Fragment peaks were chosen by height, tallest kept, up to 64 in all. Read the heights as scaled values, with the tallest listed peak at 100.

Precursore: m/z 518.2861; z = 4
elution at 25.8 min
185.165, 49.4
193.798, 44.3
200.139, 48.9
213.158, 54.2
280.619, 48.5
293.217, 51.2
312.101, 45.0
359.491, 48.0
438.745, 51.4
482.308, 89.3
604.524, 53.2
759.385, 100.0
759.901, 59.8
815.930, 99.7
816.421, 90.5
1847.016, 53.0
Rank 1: IVNILLEEQADKASENKR
Conf.: 0.60
Observed mass: 2069.115 Da
Explained peaks: 759.385 y13^2, 815.930 y14^2, 213.158 b2, 185.165 a2

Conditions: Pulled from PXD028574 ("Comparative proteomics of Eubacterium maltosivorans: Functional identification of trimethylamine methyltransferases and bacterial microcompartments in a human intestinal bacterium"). Organism of origin: Eubacterium maltosivorans. Experimental condition: material: cells; medium: basal medium with 2.5 g/L peptone and 2.5 g/L yeast extract; treatment: choline; dose: 20 mM; time: late exponential phase. The protease used was trypsin. The peptide ions were fragmented by HCD; the mass spectrometer was Orbitrap Exploris 480.